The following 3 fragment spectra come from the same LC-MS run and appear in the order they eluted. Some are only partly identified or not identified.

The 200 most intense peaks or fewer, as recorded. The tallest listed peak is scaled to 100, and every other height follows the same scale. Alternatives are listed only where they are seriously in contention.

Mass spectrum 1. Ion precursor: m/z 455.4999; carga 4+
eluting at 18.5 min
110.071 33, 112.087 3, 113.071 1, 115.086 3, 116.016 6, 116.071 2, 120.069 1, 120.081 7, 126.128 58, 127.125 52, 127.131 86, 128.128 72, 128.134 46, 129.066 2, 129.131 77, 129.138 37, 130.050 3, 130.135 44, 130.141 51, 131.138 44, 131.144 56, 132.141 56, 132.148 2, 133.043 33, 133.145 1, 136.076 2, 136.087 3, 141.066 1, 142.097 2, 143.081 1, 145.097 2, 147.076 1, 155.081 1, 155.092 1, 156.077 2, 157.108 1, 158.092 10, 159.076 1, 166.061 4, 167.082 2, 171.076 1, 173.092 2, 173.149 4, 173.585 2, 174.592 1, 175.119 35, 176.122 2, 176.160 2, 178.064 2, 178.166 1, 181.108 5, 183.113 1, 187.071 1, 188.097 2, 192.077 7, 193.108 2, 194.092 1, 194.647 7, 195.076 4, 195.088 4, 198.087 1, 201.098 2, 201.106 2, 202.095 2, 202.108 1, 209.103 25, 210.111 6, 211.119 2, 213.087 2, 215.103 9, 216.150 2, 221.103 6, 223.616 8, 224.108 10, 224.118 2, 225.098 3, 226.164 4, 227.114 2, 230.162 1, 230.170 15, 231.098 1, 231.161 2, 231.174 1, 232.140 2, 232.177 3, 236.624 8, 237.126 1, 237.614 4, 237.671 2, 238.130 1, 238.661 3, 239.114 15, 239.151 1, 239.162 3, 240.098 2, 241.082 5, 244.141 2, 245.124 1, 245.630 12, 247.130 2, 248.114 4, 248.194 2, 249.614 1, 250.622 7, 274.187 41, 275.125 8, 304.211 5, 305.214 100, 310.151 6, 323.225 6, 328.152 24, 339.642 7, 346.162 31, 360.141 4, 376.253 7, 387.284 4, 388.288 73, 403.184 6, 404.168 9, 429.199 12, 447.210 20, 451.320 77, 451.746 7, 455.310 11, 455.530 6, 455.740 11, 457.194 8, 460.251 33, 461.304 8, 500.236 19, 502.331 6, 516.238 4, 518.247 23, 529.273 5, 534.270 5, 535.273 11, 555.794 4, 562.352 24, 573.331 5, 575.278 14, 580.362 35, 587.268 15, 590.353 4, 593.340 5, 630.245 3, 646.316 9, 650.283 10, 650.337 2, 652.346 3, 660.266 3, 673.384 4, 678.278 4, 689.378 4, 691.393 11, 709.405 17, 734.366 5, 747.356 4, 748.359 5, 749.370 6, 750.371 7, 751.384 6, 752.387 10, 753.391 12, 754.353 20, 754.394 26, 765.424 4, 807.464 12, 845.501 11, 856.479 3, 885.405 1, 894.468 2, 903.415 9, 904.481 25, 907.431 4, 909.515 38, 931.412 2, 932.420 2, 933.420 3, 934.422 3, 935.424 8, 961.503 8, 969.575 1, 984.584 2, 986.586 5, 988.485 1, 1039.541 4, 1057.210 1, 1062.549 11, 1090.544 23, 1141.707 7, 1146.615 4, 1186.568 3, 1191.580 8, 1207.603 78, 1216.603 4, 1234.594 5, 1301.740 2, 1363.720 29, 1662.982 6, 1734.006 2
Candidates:
1. AHHTAC(+57.02)K(+304.21)EEK(+304.21) (confidence 0.99)
Mods: carbamidomethylation on C6, a TMTpro tag on K7 and a TMTpro tag on K10
Precursor mass error: +0.1 ppm
Backbone bonds with an ion: 8 of 9
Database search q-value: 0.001
Source protein: Protein kinase C and casein kinase substrate in neurons protein 2 (Pacsin2, Q9WVE8)
Protein positions: 158-167
Measured neutral mass: 1817.970 Da
Marked peaks:
110.071: H immonium
126.128: tag reporter
127.125: tag reporter
127.131: tag reporter
128.128: tag reporter
128.134: tag reporter
129.131: tag reporter
129.138: tag reporter
130.135: tag reporter
130.141: tag reporter
131.138: tag reporter
131.144: tag reporter
132.141: tag reporter
132.148: tag reporter
133.043: C(cam) immonium
133.145: tag reporter
173.585: b(3)^2
181.108: a(2)
209.103: b(2)
215.103: b(4)-H2O^2
224.108: b(4)^2
226.164: y(1)^2
250.622: b(5)-H2O^2
305.214: whole tag
310.151: HTA internal
328.152: b(3)-H2O
339.642: b(6)^2
346.162: b(3)
429.199: b(4)-H2O
447.210: b(4)
451.320: y(1)
500.236: b(5)-H2O
518.247: b(5)
555.794: b(7)^2
562.352: y(2)-H2O
580.362: y(2)
650.283: a(6)
660.266: b(6)-H2O
678.278: b(6)
691.393: y(3)-H2O
709.405: y(3)
765.424: TAC(+57.02)K(+304.21) internal
1141.707: y(4)
1301.740: y(5)

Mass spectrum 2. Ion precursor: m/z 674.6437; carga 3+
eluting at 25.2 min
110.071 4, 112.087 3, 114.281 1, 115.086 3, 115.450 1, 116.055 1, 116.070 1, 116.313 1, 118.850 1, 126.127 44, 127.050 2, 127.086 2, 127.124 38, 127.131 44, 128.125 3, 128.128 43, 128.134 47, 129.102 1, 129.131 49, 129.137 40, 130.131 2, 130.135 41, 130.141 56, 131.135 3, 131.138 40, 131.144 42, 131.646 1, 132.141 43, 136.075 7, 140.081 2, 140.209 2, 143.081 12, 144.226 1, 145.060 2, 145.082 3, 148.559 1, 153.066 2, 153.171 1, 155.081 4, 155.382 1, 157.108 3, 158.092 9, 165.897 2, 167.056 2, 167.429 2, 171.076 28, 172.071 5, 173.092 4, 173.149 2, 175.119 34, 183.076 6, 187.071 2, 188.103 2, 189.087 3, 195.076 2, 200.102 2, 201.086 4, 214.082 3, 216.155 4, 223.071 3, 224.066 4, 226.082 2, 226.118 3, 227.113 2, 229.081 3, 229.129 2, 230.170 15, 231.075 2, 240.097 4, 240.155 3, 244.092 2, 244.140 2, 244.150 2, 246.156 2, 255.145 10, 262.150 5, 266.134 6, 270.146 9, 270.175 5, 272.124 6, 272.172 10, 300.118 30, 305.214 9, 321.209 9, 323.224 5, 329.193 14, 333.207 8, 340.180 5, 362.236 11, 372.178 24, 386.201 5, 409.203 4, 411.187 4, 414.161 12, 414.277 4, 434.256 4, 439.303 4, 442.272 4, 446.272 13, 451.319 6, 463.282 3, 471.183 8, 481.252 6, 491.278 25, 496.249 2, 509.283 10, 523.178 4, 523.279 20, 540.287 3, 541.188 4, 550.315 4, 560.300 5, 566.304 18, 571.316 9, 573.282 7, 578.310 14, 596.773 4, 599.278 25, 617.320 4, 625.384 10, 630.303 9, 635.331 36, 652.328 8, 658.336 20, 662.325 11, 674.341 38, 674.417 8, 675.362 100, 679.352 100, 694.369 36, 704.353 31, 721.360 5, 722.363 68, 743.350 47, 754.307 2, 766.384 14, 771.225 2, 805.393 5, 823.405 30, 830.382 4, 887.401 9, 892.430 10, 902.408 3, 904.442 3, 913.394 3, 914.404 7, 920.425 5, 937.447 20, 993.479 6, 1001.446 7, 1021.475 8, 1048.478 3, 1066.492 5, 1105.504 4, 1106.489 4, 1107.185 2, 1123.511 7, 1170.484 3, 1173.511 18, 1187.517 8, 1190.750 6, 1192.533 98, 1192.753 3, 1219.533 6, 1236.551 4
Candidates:
1. (+304.21)-GESGSP(+15.99)GENGSP(+15.99)GPM(+15.99)GPR (confidence 0.75)
2. (+304.21)-GESGSP(+15.99)GENGSP(+15.99)GP(+15.99)MGPR (confidence 0.15)
Positional isomers that this scan does not fully resolve.
Source protein: Collagen alpha-1(II) chain (Col2a1, P28481)
Protein positions: 309-326
Measured neutral mass: 2020.909 Da
Marked peaks under the best match:
112.087: R-NH3 immonium
126.127: tag reporter
127.050: SG-H2O internal
127.086: GP-CO internal
127.124: tag reporter
127.131: tag reporter
128.125: tag reporter
128.128: tag reporter
128.134: tag reporter
129.131: tag reporter
129.137: tag reporter
130.131: tag reporter
130.135: tag reporter
130.141: tag reporter
131.135: tag reporter
131.138: tag reporter
131.144: tag reporter
132.141: tag reporter
143.081: P(+15.99)G-CO internal
145.060: SG internal
155.081: GP internal
157.108: y(1)-H2O
158.092: y(1)-NH3
171.076: P(+15.99)G internal
172.071: NG internal
173.092: SP(+15.99)-CO internal
175.119: y(1)
183.076: SP(+15.99)-H2O internal
187.071: GE internal
201.086: SP(+15.99) internal
226.082: EN-H2O internal
244.092: EN internal
255.145: y(2)-NH3
272.172: y(2)
300.118: P(+15.99)GE internal
305.214: whole tag
329.193: y(3)
340.180: y(7)-CH4SO^2
362.236: b(1)
372.178: y(7)^2
414.161: P(+15.99)GEN internal
463.282: a(2)
471.183: P(+15.99)GENG internal
491.278: b(2)
509.283: y(5)-CH4SO
550.315: a(3)
560.300: b(3)-H2O
566.304: y(6)-CH4SO
573.282: y(5)
578.310: b(3)
617.320: b(4)-H2O
630.303: y(6)
635.331: b(4)
679.352: y(7)-CH4SO
694.369: a(5)
704.353: b(5)-H2O
722.363: b(5)
743.350: y(7)
766.384: y(8)-CH4SO
823.405: y(9)-CH4SO
830.382: y(8)
887.401: y(9)
892.430: b(7)
937.447: y(10)-CH4SO
993.479: a(8)
1001.446: y(10)
1021.475: b(8)
1066.492: y(11)-CH4SO
1123.511: y(12)-CH4SO
1170.484: y(12)-NH3
1187.517: y(12)
1192.533: b(10)
1236.551: y(13)-CH4SO

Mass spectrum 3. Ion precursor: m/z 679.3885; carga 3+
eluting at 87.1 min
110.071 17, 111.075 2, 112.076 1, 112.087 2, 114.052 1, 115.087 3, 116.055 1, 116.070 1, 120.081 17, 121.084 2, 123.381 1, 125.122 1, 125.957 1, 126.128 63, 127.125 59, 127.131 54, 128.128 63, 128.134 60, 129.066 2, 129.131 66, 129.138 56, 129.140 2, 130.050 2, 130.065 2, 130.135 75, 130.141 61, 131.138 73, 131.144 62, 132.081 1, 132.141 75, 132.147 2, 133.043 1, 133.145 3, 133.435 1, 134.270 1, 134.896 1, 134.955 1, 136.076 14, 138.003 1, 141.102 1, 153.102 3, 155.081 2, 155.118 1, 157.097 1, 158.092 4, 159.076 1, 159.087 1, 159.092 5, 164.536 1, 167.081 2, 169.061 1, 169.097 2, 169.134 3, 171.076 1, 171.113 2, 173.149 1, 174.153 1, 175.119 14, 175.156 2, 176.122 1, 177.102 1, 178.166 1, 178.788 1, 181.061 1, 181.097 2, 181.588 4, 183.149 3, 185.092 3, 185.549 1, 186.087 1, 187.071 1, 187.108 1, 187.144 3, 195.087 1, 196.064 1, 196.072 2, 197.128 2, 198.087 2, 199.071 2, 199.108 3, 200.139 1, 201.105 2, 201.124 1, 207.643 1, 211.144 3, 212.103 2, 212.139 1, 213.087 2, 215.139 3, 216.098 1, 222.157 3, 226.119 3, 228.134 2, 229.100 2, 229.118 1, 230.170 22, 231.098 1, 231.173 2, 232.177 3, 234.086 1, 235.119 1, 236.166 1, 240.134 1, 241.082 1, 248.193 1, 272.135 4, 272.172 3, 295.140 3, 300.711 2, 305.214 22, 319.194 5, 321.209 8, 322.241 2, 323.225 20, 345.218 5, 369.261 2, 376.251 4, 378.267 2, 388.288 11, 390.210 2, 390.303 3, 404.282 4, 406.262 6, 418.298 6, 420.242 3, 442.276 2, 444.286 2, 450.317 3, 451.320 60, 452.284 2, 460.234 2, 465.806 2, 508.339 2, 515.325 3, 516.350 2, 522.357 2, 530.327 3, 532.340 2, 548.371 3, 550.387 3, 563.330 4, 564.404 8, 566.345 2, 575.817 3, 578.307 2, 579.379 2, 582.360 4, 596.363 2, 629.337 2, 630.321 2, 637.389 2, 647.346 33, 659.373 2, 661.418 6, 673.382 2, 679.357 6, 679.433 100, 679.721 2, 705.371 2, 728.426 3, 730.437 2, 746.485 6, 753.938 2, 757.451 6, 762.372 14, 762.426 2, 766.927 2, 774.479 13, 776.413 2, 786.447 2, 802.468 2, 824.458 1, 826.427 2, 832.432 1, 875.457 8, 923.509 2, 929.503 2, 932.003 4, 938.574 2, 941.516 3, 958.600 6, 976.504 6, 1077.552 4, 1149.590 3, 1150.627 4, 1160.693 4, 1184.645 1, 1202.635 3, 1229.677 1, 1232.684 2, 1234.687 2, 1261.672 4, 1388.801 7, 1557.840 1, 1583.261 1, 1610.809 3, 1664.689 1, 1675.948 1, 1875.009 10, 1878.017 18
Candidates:
1. (+304.21)-RAIELATTLDGSLTNR with an M+1 precursor (confidence 0.99)
Mods: a TMTpro tag on the N-terminus
Backbone bonds with an ion: 11 of 15
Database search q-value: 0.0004
Source protein: N-alpha-acetyltransferase 15, NatA auxiliary subunit (Naa15, Q80UM3)
Protein positions: 781-796
Measured neutral mass: 2035.144 Da (M+1 peak)
Marked peaks:
112.087: R-NH3 immonium
126.128: tag reporter
127.125: tag reporter
127.131: tag reporter
128.128: tag reporter
128.134: tag reporter
129.131: tag reporter
129.138: tag reporter
129.140: tag reporter
130.135: tag reporter
130.141: tag reporter
131.138: tag reporter
131.144: tag reporter
132.141: tag reporter
132.147: tag reporter
133.145: tag reporter
158.092: y(1)-NH3
175.119: y(1)
176.122: y(1) 13C
272.135: y(2)-NH3
305.214: whole tag
323.225: b(3)^2
390.210: y(3)
444.286: b(5)^2
515.325: b(2)-NH3
530.327: b(7)^2
629.337: y(6)-H2O
630.321: y(6)-NH3
637.389: b(9)^2
647.346: y(6)
673.382: parent-NH3^3
746.485: a(4)
757.451: b(4)-NH3
762.372: y(7)
766.927: b(12)^2
774.479: b(4)
875.457: y(8)
958.600: b(6)
976.504: y(9)
1077.552: y(10)
1160.693: b(8)
1261.672: y(12)
1388.801: b(10)

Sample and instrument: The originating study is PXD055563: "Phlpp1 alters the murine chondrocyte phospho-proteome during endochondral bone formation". Sample: Mus musculus. Sample details: material: chondrocytes; extract: total protein (unenriched); fraction: 07. Proteins were digested with trypsin. The instrument in this experiment was Orbitrap Fusion Lumos.